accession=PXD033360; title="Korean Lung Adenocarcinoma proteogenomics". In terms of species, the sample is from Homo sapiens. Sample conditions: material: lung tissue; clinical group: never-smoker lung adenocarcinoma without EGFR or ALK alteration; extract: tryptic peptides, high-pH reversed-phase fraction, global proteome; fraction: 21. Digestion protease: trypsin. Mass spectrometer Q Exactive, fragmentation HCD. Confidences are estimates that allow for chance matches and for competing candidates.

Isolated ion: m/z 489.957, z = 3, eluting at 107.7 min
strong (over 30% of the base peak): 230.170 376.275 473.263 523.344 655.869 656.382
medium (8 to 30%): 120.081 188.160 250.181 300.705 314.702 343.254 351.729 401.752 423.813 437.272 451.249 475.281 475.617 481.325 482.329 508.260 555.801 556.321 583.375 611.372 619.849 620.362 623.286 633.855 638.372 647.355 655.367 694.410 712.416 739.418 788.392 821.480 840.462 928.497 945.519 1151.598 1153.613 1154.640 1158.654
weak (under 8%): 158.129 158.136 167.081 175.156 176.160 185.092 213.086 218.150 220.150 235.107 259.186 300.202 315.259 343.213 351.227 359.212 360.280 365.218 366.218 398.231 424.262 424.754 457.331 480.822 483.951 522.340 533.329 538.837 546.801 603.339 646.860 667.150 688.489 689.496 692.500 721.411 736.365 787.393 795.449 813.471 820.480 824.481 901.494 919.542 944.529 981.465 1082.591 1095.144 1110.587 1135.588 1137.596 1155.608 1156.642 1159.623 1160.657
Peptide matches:
#1 [TMT6plex]-IRETTDFK[TMT6plex] (confidence 99%)
PTMs: a TMT 6/10/11-plex tag on the N-terminus and a TMT 6/10/11-plex tag on K8
Formula: C60[13C]8H112N14[15N]2O19
Calculated mass: 1466.8499 Da
Intensity explained: 47%
Bonds covered: 7 of 7
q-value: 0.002
Fragment matches:
376.28: y1
523.34: y2
638.37: y3
739.42: y4
840.46: y5
343.25: b1
250.18: b2²⁺
314.70: b3²⁺
945.52: b6
473.26: b6²⁺
546.80: b7²⁺
620.36: y3-H2O
721.41: y4-H2O
482.33: b2-NH3
611.37: b3-NH3
712.42: b4-NH3
813.47: b5-NH3
928.50: b6-NH3
315.26: a1
483.95: prec-H2O³⁺
120.08: Imm-F
230.17: whole tag